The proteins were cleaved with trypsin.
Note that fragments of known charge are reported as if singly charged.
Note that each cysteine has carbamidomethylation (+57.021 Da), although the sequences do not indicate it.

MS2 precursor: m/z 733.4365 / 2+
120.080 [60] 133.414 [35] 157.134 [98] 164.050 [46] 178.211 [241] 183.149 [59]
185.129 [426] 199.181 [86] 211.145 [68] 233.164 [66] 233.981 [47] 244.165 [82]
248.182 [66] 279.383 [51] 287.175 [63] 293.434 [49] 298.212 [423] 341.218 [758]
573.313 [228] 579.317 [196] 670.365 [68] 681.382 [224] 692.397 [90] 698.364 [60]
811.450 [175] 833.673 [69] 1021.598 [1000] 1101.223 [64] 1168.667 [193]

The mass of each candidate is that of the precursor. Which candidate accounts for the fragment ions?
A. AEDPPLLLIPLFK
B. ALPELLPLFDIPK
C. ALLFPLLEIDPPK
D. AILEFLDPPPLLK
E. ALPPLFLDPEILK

C - ALLFPLLEIDPPK. How many b and y ions does each candidate match? 0 for A, 2 for B, 8 for C, 3 for D and 1 for E.

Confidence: 99%
Fragment ions: imm F = 120.080; a2 = 157.134; internal PL-CO = 183.149; b2 = 185.129; internal PL = 211.145; y2 = 244.165; b3 = 298.212; y3 = 341.218; internal PLLEID = 681.382; y6 = 698.364; y7 = 811.450; y9 = 1021.598; y10 = 1168.667